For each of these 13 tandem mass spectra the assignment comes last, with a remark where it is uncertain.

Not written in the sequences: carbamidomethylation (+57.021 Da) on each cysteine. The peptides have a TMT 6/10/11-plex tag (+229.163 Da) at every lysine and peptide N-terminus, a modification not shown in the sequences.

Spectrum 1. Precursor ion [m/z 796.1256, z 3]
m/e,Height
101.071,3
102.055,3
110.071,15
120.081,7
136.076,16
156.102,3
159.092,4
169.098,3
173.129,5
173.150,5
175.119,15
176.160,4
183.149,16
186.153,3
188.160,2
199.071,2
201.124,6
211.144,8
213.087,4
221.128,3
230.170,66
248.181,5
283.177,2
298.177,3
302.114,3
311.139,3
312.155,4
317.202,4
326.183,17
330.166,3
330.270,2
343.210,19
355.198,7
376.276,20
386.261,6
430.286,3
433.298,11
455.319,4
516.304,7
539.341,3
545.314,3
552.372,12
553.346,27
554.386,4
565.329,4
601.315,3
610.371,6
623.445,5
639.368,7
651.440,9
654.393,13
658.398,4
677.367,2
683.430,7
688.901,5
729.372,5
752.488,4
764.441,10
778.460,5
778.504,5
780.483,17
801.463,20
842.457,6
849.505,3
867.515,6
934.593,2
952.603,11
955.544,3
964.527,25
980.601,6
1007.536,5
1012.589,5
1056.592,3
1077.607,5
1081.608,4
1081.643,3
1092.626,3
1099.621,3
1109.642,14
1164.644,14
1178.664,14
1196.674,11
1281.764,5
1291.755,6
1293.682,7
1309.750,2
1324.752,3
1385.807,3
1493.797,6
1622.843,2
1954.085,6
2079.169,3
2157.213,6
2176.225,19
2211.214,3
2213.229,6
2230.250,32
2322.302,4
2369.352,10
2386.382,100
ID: NQEQLLTLASILREDGK - fairly high, 90%
Formula: C98[13C]8H182N26[15N]2O33
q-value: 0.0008
Taxon: Homo sapiens
Ion assignments:
101.071  Imm-Q
102.055  Imm-E
230.170  tag ion
376.276  y1
433.298  y2
565.329  y8-NH3 2+
601.315  b3
677.367  y4
729.372  b4
842.457  b5
955.544  b6
1056.592  b7
1954.085  b15
2386.382  precursor

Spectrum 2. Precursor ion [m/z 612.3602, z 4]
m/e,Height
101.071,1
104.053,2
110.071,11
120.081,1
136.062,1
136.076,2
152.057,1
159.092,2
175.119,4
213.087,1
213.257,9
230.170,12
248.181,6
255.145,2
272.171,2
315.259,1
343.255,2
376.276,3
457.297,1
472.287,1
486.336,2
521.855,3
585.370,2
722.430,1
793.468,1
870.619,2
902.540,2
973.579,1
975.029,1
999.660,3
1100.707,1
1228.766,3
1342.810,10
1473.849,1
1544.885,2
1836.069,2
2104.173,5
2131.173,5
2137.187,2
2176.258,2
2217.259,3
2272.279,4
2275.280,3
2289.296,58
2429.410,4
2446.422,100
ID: LGLKETQNMAWSKPR - high, 99%
Formula: C101[13C]12H187N26[15N]3O28S
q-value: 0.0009
Taxon: Homo sapiens
Ion assignments:
101.071  Imm-Q
104.053  Imm-M
159.092  Imm-W
175.119  y1
230.170  tag ion
255.145  y2-NH3
272.171  y2
315.259  a1
343.255  b1
870.619  b4
902.540  y5
973.579  y6
999.660  b5
1100.707  b6
1228.766  b7
1342.810  b8
1473.849  b9
1544.885  b10
2104.173  y14
2446.422  precursor

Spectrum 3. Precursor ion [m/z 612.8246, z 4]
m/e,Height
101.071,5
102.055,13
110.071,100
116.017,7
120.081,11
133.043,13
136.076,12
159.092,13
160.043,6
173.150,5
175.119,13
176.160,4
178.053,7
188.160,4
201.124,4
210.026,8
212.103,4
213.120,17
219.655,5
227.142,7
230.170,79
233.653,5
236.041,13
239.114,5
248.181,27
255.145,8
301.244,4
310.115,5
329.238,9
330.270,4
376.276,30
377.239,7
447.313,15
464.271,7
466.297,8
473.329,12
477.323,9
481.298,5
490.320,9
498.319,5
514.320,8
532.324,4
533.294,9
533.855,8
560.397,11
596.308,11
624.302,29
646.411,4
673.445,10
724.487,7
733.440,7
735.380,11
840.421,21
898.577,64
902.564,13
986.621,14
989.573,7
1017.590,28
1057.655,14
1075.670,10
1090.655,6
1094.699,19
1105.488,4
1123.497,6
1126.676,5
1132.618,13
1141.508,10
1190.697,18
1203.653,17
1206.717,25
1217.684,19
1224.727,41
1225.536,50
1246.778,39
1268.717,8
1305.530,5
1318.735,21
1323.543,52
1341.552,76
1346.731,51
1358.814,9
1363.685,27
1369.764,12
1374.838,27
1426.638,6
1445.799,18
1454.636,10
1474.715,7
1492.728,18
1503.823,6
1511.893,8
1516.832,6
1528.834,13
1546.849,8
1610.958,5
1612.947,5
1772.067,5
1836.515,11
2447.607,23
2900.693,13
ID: FSCPPNFTAKPPASESPR - fairly high, 90%
Formula: C104[13C]8H172N26[15N]2O31S
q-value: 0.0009
Taxon: Homo sapiens
Ion assignments:
102.055  Imm-E
120.081  Imm-F
133.043  Imm-C(cam)
175.119  y1
230.170  tag ion
255.145  y2-NH3
377.239  b1
464.271  b2
596.308  a3
624.302  b3
840.421  y8
1268.717  y10
1369.764  y11
1516.832  y12

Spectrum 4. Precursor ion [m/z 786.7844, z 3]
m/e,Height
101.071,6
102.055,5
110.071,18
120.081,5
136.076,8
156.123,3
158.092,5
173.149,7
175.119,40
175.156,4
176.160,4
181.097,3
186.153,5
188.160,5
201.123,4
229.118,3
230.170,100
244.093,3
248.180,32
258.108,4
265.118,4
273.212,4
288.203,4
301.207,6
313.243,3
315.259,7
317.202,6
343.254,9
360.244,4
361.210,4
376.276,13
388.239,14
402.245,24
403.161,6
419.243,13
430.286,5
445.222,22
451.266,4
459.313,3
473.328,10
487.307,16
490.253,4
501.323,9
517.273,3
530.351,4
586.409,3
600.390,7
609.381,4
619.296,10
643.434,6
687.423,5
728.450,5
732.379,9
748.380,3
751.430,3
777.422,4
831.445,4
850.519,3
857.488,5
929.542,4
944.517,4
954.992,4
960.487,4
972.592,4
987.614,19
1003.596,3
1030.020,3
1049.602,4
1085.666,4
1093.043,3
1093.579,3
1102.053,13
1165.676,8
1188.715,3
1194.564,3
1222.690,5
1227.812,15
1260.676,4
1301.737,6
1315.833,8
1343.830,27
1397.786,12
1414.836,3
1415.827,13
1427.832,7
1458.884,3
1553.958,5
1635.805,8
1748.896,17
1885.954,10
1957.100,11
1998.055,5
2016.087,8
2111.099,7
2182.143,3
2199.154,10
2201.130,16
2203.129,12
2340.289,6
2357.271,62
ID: LSALNESLAQDKLDLNR - high, 98%
Formula: C96[13C]8H178N26[15N]2O33
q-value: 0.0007
Taxon: Homo sapiens
Ion assignments:
101.071  Imm-Q
102.055  Imm-E
158.092  y1-NH3
175.119  y1
230.170  tag ion
315.259  a1
343.254  b1
402.245  y3
430.286  b2
473.328  a3
501.323  b3
517.273  y4
728.450  b5
751.430  y11 2+
857.488  b6
944.517  b7
987.614  y6
1301.737  y9
1397.786  y10-NH3
1957.100  b14
2016.087  y16

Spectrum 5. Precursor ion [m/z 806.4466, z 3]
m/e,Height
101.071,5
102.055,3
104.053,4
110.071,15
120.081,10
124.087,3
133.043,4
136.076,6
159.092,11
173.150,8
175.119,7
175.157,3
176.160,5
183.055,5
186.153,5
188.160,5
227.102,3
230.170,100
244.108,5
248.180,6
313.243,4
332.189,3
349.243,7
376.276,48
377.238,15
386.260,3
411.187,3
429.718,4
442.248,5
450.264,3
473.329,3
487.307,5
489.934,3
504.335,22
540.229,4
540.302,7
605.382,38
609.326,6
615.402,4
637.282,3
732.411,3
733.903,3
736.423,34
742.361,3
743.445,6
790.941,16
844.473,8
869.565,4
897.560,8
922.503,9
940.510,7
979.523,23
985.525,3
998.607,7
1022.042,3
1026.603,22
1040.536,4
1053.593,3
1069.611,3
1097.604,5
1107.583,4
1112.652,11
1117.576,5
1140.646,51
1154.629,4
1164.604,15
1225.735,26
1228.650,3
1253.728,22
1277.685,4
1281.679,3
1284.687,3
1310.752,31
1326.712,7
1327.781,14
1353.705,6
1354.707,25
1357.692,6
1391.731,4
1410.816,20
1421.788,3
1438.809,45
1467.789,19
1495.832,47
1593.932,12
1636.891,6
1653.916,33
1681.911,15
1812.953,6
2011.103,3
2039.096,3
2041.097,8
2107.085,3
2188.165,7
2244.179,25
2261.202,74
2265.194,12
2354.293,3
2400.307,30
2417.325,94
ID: FYKENLGQGWMTQK - high, 99%
Formula: C103[13C]12H176N23[15N]3O28S
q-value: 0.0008
Taxon: Homo sapiens
Ion assignments:
101.071  Imm-Q
102.055  Imm-E
104.053  Imm-M
120.081  Imm-F
136.076  Imm-Y
159.092  Imm-W
230.170  tag ion
244.108  int(GW)
349.243  a1
376.276  y1
377.238  b1
487.307  y2-NH3
504.335  y2
540.302  b2
605.382  y3
736.423  y4
869.565  a3
897.560  b3
922.503  y5
979.523  y6
998.607  a4
1026.603  b4
1107.583  y7
1112.652  a5
1140.646  b5
1164.604  y8
1225.735  a6
1253.728  b6
1277.685  y9
1310.752  b7
1391.731  y10
1410.816  a8
1421.788  b8-NH3
1438.809  b8
1495.832  b9
1653.916  a10
1681.911  b10
1812.953  b11
2041.097  y13
2417.325  precursor

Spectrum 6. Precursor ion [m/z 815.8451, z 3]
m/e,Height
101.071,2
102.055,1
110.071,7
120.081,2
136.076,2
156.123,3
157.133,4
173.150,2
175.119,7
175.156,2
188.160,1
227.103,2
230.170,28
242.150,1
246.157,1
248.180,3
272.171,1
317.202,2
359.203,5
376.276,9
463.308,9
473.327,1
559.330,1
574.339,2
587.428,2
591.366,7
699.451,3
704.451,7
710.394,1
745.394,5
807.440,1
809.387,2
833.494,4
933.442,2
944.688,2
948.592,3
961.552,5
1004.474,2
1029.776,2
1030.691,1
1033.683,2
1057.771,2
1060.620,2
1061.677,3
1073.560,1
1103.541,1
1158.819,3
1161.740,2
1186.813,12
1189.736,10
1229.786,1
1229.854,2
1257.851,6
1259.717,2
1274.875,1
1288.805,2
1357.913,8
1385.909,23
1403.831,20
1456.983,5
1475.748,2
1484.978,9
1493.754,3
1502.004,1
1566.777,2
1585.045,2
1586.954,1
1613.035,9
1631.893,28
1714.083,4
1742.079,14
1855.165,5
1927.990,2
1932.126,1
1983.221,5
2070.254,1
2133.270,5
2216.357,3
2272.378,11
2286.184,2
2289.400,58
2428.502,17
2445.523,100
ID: KKLEAQVQELQSK - high, 99%
Formula: C98[13C]16H197N23[15N]4O30
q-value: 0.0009
Taxon: Homo sapiens
Ion assignments:
101.071  Imm-Q
102.055  Imm-E
230.170  tag ion
376.276  y1
463.308  y2
574.339  y3-NH3
587.428  b1
591.366  y3
704.451  y4
833.494  y5
944.688  b2
961.552  y6
1029.776  a3
1057.771  b3
1060.620  y7
1158.819  a4
1186.813  b4
1229.854  a5
1257.851  b5
1259.717  y9
1357.913  a6
1385.909  b6
1456.983  a7
1484.978  b7
1585.045  a8
1613.035  b8
1714.083  a9
1742.079  b9
1855.165  b10
1983.221  b11
2070.254  b12
2445.523  precursor

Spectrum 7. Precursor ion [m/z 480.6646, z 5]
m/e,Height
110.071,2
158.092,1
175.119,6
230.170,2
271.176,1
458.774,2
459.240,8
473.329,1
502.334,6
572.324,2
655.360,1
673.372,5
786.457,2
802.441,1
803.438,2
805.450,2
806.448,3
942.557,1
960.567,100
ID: EPCHPKVPEPCHPK - low, 60%; GSHSPRPREAPVPPTQMGLR - very low, 15%
Different peptides fit this precursor.
Ion assignments for the first candidate:
110.071  Imm-H
230.170  tag ion
473.329  y2
806.448  b10-H2O 2+

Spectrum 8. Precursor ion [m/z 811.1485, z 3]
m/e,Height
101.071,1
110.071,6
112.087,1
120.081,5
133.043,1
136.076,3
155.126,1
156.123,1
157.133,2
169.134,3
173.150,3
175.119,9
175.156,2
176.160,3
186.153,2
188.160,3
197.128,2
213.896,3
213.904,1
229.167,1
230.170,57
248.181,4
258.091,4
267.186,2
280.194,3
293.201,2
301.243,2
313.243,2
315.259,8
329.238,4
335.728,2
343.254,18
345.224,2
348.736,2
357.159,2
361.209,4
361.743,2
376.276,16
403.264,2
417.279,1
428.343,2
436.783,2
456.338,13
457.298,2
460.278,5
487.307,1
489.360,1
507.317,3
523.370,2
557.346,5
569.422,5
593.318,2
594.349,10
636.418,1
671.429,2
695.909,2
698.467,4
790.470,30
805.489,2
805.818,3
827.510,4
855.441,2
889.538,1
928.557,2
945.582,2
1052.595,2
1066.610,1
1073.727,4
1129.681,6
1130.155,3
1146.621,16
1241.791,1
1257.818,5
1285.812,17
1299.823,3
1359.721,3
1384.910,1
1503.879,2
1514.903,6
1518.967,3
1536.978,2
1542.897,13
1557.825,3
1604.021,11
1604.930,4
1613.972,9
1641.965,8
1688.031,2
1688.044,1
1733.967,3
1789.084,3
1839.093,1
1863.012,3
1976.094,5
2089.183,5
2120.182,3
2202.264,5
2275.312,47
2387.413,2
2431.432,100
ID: LIIEETKPCVPVSMK - high, 99%
Formula: C101[13C]12H194N21[15N]3O29S2
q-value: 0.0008
Taxon: Homo sapiens
Ion assignments:
133.043  Imm-C(cam)
230.170  tag ion
315.259  a1
343.254  b1
357.159  int(PCV)
376.276  y1
428.343  a2
456.338  b2
507.317  y2
569.422  b3
594.349  y3
698.467  b4
790.470  y5
827.510  b5
889.538  y6
928.557  b6
1146.621  y8
1257.818  a7
1285.812  b7
1503.879  y9
1514.903  a9
1542.897  b9
1604.930  y10
1613.972  a10
1641.965  b10
1733.967  y11
1863.012  y12
1976.094  y13
2089.183  y14
2431.432  precursor

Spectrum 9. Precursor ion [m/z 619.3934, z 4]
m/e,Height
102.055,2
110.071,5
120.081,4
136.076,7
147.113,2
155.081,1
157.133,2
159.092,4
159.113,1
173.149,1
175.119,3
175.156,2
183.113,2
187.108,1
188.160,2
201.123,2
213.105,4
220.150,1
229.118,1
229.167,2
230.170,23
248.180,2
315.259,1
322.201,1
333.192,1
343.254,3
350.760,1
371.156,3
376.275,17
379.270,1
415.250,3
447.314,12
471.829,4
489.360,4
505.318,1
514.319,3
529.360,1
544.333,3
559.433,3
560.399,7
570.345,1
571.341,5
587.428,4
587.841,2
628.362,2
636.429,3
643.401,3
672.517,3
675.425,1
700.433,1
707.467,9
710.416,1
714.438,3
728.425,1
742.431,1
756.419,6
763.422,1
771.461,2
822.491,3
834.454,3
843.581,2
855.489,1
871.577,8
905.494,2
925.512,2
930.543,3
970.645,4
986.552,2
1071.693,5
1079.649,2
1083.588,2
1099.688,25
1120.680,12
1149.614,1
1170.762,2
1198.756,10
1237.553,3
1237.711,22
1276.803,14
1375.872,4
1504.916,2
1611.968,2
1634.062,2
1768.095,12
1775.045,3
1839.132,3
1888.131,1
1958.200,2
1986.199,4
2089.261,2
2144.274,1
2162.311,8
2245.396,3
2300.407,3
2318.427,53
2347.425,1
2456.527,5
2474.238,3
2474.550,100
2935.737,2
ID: KIGNVEVPKDAFIK - high, 99%
Formula: C104[13C]16H200N22[15N]4O28
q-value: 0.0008
Taxon: Homo sapiens
Ion assignments:
102.055  Imm-E
120.081  Imm-F
230.170  tag ion
350.760  b2 2+
376.275  y1
379.270  b3 2+
489.360  y2
544.333  int(KDA)
559.433  a1
570.345  int(PKD)
587.428  b1
636.429  y3
672.517  a2
700.433  b13 3+
707.467  y4
822.491  y5
843.581  a4
871.577  b4
970.645  b5
1071.693  a6
1099.688  b6
1170.762  a7
1198.756  b7
1276.803  y7
1375.872  y8
1504.916  y9
1768.095  b10
1775.045  y12
1839.132  b11
1888.131  y13
1958.200  a12
1986.199  b12
2474.550  precursor

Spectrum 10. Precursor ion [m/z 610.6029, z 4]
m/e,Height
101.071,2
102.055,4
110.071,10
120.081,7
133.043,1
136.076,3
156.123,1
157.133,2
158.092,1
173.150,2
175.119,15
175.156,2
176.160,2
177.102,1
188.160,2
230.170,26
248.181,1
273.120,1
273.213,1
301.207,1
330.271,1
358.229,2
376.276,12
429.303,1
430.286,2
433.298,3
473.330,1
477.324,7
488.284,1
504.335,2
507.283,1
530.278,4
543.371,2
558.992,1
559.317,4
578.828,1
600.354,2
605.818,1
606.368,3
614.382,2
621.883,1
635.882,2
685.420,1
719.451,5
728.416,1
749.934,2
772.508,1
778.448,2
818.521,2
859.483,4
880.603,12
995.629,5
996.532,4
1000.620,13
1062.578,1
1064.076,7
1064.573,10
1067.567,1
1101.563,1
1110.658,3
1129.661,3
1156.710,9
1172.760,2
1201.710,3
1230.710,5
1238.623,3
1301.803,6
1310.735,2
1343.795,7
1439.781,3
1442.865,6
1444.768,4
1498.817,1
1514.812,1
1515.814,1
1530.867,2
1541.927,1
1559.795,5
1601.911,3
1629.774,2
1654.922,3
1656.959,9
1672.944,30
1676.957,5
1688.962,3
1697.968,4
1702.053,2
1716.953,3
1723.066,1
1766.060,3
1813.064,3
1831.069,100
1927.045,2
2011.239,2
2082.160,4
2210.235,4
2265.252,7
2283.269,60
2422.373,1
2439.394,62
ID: QGKLDEAEDDFKK - fairly high, 90%
Formula: C97[13C]16H183N21[15N]4O33
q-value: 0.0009
Taxon: Homo sapiens
Ion assignments:
101.071  Imm-Q
102.055  Imm-E
120.081  Imm-F
230.170  tag ion
358.229  b1
376.276  y1
772.508  b3
880.603  y3
995.629  y4
1000.620  b5
1110.658  y5
1129.661  b6
1310.735  y7
1439.781  y8
1444.768  b9
1559.795  b10
2082.160  y12
2439.394  precursor

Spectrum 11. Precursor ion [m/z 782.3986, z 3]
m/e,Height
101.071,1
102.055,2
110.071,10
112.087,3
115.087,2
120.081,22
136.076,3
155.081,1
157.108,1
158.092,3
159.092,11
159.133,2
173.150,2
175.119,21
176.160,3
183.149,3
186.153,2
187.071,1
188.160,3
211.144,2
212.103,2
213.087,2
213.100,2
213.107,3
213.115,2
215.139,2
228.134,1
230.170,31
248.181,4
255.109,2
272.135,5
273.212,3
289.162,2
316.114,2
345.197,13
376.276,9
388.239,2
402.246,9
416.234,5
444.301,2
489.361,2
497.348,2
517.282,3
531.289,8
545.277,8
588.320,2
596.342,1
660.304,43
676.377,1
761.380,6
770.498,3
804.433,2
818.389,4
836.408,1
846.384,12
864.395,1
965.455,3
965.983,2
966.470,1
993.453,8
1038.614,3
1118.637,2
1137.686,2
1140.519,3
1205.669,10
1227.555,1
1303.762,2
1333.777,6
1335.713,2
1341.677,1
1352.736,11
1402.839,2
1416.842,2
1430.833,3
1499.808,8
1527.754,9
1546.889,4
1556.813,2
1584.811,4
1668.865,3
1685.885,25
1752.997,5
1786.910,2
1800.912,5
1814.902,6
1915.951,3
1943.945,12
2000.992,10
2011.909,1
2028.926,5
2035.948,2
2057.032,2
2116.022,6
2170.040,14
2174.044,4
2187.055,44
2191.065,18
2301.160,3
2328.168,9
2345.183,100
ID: DAEDWFFSKTEELNR - high, 99%
Formula: C100[13C]8H159N23[15N]2O33
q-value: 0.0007
Taxon: Homo sapiens
Ion assignments:
102.055  Imm-E
112.087  Imm-R-NH3
120.081  Imm-F
157.108  y1-H2O
158.092  y1-NH3
159.092  Imm-W
175.119  y1
228.134  int(LN)
230.170  tag ion
272.135  y2-NH3
289.162  y2
316.114  int(AED)
345.197  b1
388.239  a2
402.246  y3
416.234  b2
517.282  a3
531.289  y4
545.277  b3
660.304  b4
761.380  y6
818.389  a5
846.384  b5
965.455  a6
993.453  b6
1118.637  y7
1140.519  b7
1205.669  y8
1227.555  b8
1335.713  y9-NH3
1352.736  y9
1499.808  y10
1556.813  a9
1584.811  b9
1668.865  y11-NH3
1786.910  a11
1800.912  y12
1814.902  b11
1915.951  a12
1943.945  b12
2000.992  y14
2057.032  b13
2345.183  precursor

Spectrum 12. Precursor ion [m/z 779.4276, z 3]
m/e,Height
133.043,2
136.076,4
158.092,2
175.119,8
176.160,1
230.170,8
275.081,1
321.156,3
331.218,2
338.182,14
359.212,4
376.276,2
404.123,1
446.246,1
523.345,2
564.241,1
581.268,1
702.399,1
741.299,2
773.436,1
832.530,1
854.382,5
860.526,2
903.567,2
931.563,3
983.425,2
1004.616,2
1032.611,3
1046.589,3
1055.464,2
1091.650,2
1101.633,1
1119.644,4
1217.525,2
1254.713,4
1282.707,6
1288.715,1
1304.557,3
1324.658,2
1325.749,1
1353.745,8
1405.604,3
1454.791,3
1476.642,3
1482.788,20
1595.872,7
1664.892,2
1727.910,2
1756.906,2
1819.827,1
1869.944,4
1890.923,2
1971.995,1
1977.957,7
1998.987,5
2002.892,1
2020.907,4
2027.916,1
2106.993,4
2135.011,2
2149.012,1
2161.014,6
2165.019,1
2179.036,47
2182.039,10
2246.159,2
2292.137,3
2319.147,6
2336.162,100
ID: NKTEDLEATSEHFK - fairly high, 90%
Formula: C94[13C]12H169N22[15N]3O33
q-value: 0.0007
Taxon: Homo sapiens
Ion assignments:
230.170  tag ion
376.276  y1
523.345  y2
903.567  a4
931.563  b4
1046.589  b5
1288.715  b7

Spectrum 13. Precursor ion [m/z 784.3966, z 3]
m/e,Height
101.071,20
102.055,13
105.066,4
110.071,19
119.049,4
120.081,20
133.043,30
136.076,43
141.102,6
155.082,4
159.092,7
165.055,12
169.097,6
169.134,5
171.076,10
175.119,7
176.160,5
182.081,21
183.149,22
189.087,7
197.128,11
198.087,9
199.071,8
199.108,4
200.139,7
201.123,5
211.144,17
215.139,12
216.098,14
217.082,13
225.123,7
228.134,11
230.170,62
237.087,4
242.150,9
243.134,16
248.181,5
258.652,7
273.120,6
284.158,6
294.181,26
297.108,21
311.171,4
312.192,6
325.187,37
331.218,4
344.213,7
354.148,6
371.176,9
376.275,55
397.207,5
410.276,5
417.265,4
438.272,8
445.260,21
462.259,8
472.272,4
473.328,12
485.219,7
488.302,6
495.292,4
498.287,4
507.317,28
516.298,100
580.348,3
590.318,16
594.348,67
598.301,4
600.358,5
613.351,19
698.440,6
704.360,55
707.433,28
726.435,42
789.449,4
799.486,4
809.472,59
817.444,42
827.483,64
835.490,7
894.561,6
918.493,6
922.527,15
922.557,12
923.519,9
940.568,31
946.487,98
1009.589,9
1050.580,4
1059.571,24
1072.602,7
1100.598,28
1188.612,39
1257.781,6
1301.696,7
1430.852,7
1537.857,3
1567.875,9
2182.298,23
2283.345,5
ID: NTAPLTLCPLNIGSQGSTDY - high, 99%
Formula: C98[13C]4H164N25[15N]O35S
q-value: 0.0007
Taxon: Homo sapiens
Ion assignments:
101.071  Imm-Q
133.043  Imm-C(cam)
136.076  Imm-Y
182.081  y1
230.170  tag ion
273.120  int(GSQ)
294.181  int(PLT-H2O)
297.108  y2
312.192  int(PLT)
325.187  int(PLN)
344.213  b1
371.176  int(LCP)
417.265  a2
438.272  int(PLNI)
445.260  b2
485.219  int(CPLN)
488.302  a3
495.292  int(PLNIG)
498.287  b3-H2O
516.298  b3
613.351  b4
698.440  a5
726.435  b5
799.486  a6
809.472  b6-H2O
827.483  b6
922.557  b7-H2O
940.568  b7
1072.602  a8
1100.598  b8
1537.857  b12

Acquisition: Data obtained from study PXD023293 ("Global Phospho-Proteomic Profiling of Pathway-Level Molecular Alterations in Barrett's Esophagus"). Taxonomy: Homo sapiens. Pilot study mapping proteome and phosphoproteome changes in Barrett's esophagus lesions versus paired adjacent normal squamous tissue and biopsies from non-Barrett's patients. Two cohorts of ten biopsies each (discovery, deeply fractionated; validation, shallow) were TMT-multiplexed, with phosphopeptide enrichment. Protease used: trypsin. Analysis was carried out on Q Exactive HF-X. Charge deconvolution was applied to those fragments whose charge was readable.